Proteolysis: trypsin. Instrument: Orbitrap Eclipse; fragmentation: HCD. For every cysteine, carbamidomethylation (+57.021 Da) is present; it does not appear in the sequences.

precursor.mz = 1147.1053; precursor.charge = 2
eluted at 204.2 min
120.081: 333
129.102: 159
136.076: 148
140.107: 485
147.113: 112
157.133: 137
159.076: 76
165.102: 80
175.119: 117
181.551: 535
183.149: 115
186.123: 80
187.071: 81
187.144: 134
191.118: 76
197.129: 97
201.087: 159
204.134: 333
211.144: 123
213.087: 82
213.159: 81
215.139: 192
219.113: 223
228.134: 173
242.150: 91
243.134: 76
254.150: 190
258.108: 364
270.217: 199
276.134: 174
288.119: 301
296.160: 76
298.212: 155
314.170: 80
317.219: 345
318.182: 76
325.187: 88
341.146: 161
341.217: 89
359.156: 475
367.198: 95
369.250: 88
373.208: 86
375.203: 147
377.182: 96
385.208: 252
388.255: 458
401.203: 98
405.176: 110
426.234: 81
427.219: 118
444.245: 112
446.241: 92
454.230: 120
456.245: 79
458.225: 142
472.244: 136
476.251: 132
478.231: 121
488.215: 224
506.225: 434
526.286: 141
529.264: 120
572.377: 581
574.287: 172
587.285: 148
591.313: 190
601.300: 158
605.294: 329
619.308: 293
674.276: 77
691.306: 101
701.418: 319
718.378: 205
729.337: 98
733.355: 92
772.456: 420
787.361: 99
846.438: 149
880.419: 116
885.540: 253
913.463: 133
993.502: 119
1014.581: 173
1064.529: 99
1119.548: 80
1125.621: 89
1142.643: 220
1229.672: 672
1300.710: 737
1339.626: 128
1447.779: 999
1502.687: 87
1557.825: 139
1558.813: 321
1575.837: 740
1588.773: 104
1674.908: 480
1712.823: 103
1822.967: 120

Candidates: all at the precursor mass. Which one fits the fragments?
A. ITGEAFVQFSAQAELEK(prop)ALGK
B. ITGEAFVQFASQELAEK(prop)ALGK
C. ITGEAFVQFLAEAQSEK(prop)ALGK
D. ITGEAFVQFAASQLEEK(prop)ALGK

Answer: B
Matches among the b and y ions: 19 for A, 22 for B, 17 for C and 19 for D.

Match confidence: 0.90
Matched peaks: 120.081 -> imm. F, 129.102 -> y1-18, 147.113 -> y1, 159.076 -> internal-TG, 186.123 -> y2-18, 187.071 -> internal-GE, 187.144 -> a2, 191.118 -> internal-AF-28, 197.129 -> b2-18, 201.087 -> internal-EA, 204.134 -> y2, 215.139 -> b2, 219.113 -> internal-AF, 228.134 -> internal-VQ, 242.150 -> internal-ALG, 243.134 -> internal-EL, 254.150 -> b3-18, 258.108 -> internal-QE, 276.134 -> internal-QF, 288.119 -> internal-TGE, 296.160 -> internal-EK(prop)-18, 314.170 -> internal-EK(prop), 317.219 -> y3, 318.182 -> internal-AFV, 359.156 -> internal-TGEA, 367.198 -> internal-AEK(prop)-18, 369.250 -> internal-K(prop)AL, 373.208 -> a4, 375.203 -> internal-FVQ, 385.208 -> internal-AEK(prop), 388.255 -> y4, 401.203 -> b4, 405.176 -> internal-GEAF, 444.245 -> a5, 446.241 -> internal-AFVQ, 454.230 -> b5-18, 456.245 -> internal-AEK(prop)A, 458.225 -> internal-SQEL, 472.244 -> b5, 572.377 -> y5, 591.313 -> a6, 601.300 -> b6-18, 619.308 -> b6, 701.418 -> y6, 718.378 -> b7, 772.456 -> y7, 846.438 -> b8, 885.540 -> y8, 993.502 -> b9, 1014.581 -> y9, 1125.621 -> y10-17, 1142.643 -> y10, 1229.672 -> y11, 1300.710 -> y12, 1447.779 -> y13, 1557.825 -> y14-18, 1558.813 -> y14-17, 1575.837 -> y14, 1674.908 -> y15